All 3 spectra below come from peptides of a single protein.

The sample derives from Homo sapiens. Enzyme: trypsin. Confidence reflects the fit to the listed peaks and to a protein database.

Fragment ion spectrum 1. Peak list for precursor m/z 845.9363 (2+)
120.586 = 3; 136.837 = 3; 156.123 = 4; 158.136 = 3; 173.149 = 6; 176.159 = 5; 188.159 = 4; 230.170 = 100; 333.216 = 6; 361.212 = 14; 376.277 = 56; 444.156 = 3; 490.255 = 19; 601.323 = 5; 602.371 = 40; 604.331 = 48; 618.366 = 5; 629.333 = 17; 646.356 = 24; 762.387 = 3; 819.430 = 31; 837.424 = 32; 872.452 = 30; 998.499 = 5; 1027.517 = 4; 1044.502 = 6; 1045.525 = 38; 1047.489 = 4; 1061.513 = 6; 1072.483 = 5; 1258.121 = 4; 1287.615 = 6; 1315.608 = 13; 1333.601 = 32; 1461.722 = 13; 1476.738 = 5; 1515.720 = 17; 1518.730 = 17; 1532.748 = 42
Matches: {"(+229.16)-MERPEGC(+57.02)PEK(+229.16)": 0.99}
Annotation: y1+ +K(+229.16) at 376.277, y3+ +PE at 602.371, y5+ +GC(+57.02) at 819.430, y7+ +PE at 1045.525, y8++ +R at 601.323, b1+ +(+229.16)-M at 361.212, b2+ +E at 490.255, b3+ +R at 646.356, b5+ +PE at 872.452, b9+ at 1315.608, y7-H2O+ at 1027.517, b3-NH3+ at 629.333, b7-NH3+ at 1072.483, a1+ at 333.216, a3+ at 618.366, p-NH3++ at 837.424, internal PEGC(+57.02) at 444.156, tag ion at 230.170

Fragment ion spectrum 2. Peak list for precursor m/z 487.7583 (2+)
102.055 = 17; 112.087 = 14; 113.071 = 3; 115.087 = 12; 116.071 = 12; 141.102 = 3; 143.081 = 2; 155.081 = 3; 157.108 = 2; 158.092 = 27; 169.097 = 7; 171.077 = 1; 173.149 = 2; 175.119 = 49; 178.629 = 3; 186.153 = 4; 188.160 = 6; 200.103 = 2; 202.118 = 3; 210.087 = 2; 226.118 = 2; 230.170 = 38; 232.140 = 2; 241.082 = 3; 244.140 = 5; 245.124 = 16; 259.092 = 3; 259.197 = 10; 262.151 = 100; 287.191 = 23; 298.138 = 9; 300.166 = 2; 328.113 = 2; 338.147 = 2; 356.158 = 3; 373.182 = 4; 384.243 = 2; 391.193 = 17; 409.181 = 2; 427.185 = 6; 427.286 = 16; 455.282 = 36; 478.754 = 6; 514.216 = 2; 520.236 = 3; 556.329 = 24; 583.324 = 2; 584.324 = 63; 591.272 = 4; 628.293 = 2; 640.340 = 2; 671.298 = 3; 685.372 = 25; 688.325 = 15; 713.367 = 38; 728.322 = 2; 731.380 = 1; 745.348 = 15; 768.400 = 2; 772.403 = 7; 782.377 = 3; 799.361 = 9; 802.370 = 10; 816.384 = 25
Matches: {"(+229.16)-GPAEESR": 0.99}
Annotation: y1+ +R at 175.119, y2+ +S at 262.151, y3+ +E at 391.193, y4+ +E at 520.236, y5+ +A at 591.272, y6+ +P at 688.325, b1+ +(+229.16)-G at 287.191, b2+ +P at 384.243, b3+ +A at 455.282, b4+ +E at 584.324, b5+ +E at 713.367, y1-H2O+ at 157.108, y1-NH3+ at 158.092, y2-H2O+ at 244.140, y2-NH3+ at 245.124, y3-H2O+ at 373.182, y6-NH3+ at 671.298, a1+ at 259.197, a3+ at 427.286, a4+ at 556.329, a5+ at 685.372, p-H2O++ at 478.754, internal PA-CO at 141.102, internal PA at 169.097, internal EE-H2O at 241.082, internal EE at 259.092, internal PAE at 298.138, internal PAEE at 427.185, internal PAEES at 514.216, immonium E at 102.055, immonium R-NH3 at 112.087, tag ion at 230.170

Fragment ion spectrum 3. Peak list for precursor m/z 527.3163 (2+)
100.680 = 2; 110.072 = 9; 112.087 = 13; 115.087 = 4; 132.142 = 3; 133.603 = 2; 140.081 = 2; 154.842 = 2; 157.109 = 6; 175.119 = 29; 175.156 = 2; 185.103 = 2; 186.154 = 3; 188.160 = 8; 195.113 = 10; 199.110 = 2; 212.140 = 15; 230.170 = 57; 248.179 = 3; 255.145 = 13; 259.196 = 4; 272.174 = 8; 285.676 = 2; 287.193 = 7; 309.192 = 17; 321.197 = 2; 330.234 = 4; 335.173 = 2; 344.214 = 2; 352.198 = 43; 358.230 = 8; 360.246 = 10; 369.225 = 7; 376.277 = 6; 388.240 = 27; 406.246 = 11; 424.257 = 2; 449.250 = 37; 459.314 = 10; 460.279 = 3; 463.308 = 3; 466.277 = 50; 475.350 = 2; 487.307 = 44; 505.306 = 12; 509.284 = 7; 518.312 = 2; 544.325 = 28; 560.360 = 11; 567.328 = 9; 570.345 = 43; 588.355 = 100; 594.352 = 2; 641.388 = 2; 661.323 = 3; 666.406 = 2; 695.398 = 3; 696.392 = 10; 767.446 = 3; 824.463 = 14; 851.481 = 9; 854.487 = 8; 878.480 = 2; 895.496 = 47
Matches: {"(+229.16)-GTVTPPPR": 0.99}
Annotation: y1+ +R at 175.119, y2+ +P at 272.174, y3+ +P at 369.225, y4+ +P at 466.277, y5+ +T at 567.328, y6+ +V at 666.406, y7+ +T at 767.446, b1+ +(+229.16)-G at 287.193, b2+ +T at 388.240, b3+ +V at 487.307, b4+ +T at 588.355, y1-H2O+ at 157.109, y2-NH3+ at 255.145, y3-NH3+ at 352.198, y4-NH3+ at 449.250, b4-H2O+ at 570.345, a1+ at 259.196, a2+ at 360.246, a3+ at 459.314, a4+ at 560.360, p-H2O++ at 518.312, internal PP at 195.113, internal TP at 199.110, immonium R-NH3 at 112.087, tag ion at 230.170

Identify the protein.
Tyrosine-protein kinase ABL1 (ABL1, P00519).

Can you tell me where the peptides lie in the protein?
MERPEGCPEK (458-467), GTVTPPPR (778-785), GPAEESR (868-874).

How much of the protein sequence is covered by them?
25 of 1130 residues; coverage 2%.